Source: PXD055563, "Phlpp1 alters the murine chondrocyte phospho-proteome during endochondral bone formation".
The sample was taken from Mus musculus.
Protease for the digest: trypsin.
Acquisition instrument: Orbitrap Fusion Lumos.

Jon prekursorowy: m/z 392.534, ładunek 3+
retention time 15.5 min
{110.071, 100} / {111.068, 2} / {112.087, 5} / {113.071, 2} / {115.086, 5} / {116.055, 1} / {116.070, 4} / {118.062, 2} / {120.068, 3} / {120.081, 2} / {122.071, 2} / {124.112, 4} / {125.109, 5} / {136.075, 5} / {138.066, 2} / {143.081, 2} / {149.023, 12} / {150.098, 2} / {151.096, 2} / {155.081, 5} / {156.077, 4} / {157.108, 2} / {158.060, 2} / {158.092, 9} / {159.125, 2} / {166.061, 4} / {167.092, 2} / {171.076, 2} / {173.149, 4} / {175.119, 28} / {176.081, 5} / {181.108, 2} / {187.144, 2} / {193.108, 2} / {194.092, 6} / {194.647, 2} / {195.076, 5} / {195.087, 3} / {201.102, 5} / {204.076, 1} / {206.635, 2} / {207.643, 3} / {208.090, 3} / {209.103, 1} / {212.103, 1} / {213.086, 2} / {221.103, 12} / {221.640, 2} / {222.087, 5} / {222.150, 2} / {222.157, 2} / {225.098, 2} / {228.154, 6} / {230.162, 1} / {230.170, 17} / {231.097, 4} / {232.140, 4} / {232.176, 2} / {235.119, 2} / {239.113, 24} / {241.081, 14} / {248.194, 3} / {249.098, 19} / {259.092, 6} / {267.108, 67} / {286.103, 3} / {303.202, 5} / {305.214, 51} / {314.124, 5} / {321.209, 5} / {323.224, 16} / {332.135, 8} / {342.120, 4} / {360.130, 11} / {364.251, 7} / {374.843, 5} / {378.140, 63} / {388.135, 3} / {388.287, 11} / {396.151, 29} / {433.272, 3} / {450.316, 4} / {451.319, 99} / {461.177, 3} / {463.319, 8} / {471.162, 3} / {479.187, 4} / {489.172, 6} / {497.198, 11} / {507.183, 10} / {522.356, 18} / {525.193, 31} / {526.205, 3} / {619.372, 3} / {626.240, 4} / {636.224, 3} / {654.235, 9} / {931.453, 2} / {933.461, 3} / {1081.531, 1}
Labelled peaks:
451.319 → y1
522.356 → y2
267.108 → b2
396.151 → b3
525.193 → b4
654.235 → b5
249.098 → b2-H2O
378.140 → b3-H2O
507.183 → b4-H2O
636.224 → b5-H2O
239.113 → a2
497.198 → a4
626.240 → a5
231.097 → EE-CO internal
241.081 → EE-H2O internal
259.092 → EE internal
388.135 → EEE internal
110.071 → immonium H
305.214 → tag ion
Call: HEEEEAK[+304.2071]
Certainty: 95%
Share of listed intensity explained: 62% | Cleavages seen: 5 of 6 | Taxon: Mus musculus | Observed mass: 1174.580 Da